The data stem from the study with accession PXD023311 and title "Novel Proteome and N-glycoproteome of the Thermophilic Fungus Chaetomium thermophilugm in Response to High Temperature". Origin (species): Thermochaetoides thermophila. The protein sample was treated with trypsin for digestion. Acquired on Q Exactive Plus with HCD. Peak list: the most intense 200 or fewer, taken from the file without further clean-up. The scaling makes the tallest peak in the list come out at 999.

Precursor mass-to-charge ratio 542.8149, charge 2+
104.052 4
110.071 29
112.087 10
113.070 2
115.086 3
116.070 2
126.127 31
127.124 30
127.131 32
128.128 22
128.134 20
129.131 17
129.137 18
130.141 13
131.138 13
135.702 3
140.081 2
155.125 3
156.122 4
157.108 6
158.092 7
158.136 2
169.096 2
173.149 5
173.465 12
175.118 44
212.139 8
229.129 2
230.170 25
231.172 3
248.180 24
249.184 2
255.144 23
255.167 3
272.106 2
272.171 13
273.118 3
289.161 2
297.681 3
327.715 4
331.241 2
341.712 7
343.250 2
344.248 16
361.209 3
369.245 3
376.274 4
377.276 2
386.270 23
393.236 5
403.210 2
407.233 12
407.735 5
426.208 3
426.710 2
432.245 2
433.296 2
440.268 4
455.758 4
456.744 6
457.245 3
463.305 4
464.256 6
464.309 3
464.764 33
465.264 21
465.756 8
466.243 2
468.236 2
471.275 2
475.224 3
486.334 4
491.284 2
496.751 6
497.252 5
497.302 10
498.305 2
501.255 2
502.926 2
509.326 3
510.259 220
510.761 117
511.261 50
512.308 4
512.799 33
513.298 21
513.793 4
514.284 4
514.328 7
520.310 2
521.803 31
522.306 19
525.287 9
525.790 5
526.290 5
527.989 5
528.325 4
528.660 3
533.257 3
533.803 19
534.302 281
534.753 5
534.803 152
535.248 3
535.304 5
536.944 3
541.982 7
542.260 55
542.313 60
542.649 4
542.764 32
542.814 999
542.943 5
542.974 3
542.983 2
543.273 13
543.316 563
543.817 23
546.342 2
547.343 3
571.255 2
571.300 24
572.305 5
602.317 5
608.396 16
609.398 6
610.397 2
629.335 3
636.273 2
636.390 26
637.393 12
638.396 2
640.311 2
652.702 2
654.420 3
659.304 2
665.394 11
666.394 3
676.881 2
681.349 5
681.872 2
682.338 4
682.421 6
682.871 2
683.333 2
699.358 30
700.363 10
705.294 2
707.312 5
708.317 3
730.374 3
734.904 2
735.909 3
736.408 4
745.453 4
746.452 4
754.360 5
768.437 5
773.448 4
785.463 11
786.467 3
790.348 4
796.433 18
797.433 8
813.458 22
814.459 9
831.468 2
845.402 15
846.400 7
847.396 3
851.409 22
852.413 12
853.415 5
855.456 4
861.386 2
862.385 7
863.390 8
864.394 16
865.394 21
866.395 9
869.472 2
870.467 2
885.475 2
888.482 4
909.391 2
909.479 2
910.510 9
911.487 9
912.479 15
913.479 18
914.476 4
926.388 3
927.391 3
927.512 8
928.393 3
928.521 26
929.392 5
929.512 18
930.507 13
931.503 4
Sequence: [TMT6plex]-RQPAMPR (probable)
Mods: a TMT 6/10/11-plex tag on the N-terminus
Monoisotopic mass: 1083.6174 Da
Share of listed intensity explained: 50%
Protein's organism: Chaetomium thermophilum
Stretches of unproven order: P3-A4
Labelled peaks:
immonium M: 104.052
immonium R-NH3: 112.087
reporter ion: 126.127
reporter ion: 127.124
reporter ion: 127.131
reporter ion: 128.128
reporter ion: 128.134
reporter ion: 129.131
reporter ion: 129.137
reporter ion: 130.141
reporter ion: 131.138
y1-H2O: 157.108
y1-NH3: 158.092
internal PA: 169.096
y1: 175.118
intact tag: 230.170
intact tag M+1: 231.172
y2-NH3: 255.144
y2: 272.171
b4^2: 341.712
b1: 386.270
y3: 403.210
b5^2: 407.233
b5^2 M+1: 407.735
b6^2: 455.758
a2: 486.334
b2-NH3: 497.302
b2-NH3 M+1: 498.305
b2: 514.328
parent-NH3^2: 534.302
parent-NH3^2 M+1: 534.803
parent-NH3^2 M+2: 535.304
parent^2: 542.814
y5: 571.300
y5 M+1: 572.305
a4: 654.420
b4-NH3: 665.394
b4-NH3 M+1: 666.394
y6-NH3: 682.338
b4: 682.421
y6: 699.358
y6 M+1: 700.363
a5: 785.463
a5 M+1: 786.467
b5-NH3: 796.433
b5-NH3 M+1: 797.433
b5: 813.458
b5 M+1: 814.459
b6: 910.510